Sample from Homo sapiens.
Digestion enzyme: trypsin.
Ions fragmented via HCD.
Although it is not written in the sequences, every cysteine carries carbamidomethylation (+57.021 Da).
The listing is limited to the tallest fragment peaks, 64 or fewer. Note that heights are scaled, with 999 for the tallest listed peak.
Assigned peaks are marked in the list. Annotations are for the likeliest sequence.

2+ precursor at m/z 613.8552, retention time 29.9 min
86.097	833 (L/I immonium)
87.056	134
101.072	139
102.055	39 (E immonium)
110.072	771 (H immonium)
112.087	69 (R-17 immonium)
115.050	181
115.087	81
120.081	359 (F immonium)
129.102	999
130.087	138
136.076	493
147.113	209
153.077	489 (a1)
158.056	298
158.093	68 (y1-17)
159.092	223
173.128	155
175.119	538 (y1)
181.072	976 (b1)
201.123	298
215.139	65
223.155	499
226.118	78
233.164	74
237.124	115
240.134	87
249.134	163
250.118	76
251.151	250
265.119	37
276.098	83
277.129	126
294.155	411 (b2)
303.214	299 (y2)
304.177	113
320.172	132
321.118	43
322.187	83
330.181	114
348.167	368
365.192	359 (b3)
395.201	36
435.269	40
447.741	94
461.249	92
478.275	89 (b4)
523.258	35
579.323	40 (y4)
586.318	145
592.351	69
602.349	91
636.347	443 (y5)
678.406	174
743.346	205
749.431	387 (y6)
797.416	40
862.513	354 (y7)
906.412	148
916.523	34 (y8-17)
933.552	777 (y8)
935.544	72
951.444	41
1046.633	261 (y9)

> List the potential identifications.
(+43.01)-HIALLGFEKR [99%]